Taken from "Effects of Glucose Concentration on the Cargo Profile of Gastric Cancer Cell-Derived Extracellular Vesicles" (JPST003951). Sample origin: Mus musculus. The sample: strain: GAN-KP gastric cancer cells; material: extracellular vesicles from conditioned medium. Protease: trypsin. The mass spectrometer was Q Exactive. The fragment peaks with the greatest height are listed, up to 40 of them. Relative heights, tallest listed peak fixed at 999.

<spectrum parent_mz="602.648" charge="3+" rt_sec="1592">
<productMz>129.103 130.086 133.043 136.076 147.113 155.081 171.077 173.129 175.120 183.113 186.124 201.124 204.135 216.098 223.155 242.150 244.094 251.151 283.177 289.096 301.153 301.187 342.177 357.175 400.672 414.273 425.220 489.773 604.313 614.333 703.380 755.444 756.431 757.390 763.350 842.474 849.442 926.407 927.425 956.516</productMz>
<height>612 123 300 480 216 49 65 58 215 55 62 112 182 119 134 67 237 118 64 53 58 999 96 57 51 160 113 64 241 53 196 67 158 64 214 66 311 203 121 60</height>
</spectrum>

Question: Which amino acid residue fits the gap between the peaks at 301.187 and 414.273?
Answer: With a residue mass of 113.084, leucine or isoleucine (L/I) matches the gap of 113.086.

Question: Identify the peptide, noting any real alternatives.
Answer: KMLSSGVC[Carbamidomethyl]TSNVQLPGK
Match probability: 0.99

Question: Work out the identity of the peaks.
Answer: y1 at 147.113 | y2 at 204.135 | y3 at 301.187 | y4 at 414.273 | y7 at 755.444 | y8 at 842.474 | b6 at 604.313 | b7 at 703.380 | y1-18 at 129.103 | y1-17 at 130.086 | y2-18 at 186.124 | y3-18 at 283.177 | int SNV at 301.153 | int NVQ at 342.177 | C(cam) immonium at 133.043

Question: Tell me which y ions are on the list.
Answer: y1, y2, y3, y4, y7 and y8.